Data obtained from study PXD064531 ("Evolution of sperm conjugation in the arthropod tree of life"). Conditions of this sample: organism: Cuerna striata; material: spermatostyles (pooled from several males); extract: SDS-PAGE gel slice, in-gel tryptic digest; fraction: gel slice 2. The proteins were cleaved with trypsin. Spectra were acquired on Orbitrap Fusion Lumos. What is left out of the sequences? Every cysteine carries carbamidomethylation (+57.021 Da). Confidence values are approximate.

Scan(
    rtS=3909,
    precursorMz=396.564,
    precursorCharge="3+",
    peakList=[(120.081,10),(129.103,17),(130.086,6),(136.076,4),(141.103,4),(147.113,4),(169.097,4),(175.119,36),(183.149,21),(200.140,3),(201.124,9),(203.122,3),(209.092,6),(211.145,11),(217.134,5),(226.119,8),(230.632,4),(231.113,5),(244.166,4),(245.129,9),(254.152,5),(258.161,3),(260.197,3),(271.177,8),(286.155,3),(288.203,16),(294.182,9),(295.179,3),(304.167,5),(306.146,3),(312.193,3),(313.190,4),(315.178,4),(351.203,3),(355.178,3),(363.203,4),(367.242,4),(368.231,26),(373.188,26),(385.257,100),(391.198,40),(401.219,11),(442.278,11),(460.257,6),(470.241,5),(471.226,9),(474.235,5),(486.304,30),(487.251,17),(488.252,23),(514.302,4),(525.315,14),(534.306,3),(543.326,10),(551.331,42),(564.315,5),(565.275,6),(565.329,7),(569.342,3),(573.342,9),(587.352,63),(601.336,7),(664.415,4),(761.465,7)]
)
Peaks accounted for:
385.26 y3
587.35 y5
391.20 b3
175.12 y1
486.30 y4
373.19 b3-H2O
368.23 y3-NH3
488.25 b4
183.15 internal-PI-CO
288.20 y2
211.15 internal-PI
120.08 imm. F
245.13 internal-FP
573.34 a5
294.18 y5²⁺
471.23 b4-NH3
271.18 y2-NH3
226.12 b2-H2O
601.34 b5
460.26 a4
217.13 internal-FP-CO
470.24 b4-H2O
363.20 a3
312.19 internal-PIT
569.34 y5-H2O
Putative IDs:
1. DKFPITTPLR (confidence 0.99)
Elemental formula: C55H90N14O15; Matched intensity: 65%; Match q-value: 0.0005; Protein: Peptidase S1 domain-containing protein (g.11980, A0A1B6F8I6); Residues: 220-229; Observed mass: 1186.670 Da; Residues whose order the peaks leave open: D1-F3